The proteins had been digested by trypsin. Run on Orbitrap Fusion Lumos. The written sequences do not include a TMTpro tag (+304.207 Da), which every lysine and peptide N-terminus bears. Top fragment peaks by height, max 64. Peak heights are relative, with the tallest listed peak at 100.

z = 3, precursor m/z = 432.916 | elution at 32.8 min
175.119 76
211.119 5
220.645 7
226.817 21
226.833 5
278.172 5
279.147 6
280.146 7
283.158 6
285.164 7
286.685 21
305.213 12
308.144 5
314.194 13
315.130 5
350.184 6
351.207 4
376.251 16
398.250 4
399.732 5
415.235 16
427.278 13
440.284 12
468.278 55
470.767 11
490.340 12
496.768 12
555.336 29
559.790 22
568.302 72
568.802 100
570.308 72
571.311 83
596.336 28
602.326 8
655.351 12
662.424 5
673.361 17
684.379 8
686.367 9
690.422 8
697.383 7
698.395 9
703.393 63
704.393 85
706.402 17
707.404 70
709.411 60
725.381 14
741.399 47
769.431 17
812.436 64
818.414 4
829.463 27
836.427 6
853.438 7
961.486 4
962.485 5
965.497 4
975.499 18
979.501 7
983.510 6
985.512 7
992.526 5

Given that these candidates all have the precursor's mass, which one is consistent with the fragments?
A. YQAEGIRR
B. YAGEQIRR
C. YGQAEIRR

B, that is, YAGEQIRR. b and y ion matches: 7 for A, 9 for B and 5 for C.

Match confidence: almost certain, 98%
Annotated peaks:
y1: 175.119
y4-NH3 2+: 278.172
y4 2+: 286.685
cleaved tag: 305.213
y2-NH3: 314.194
internal-GEQ: 315.130
y5 2+: 351.207
internal-QIR: 398.250
y7 2+: 415.235
y3-NH3: 427.278
a1: 440.284
b1: 468.278
y4-NH3: 555.336
b3: 596.336
y5-NH3: 684.379
a4: 697.383
b4: 725.381
y6-NH3: 741.399
y7-NH3: 812.436
y7: 829.463
b5: 853.438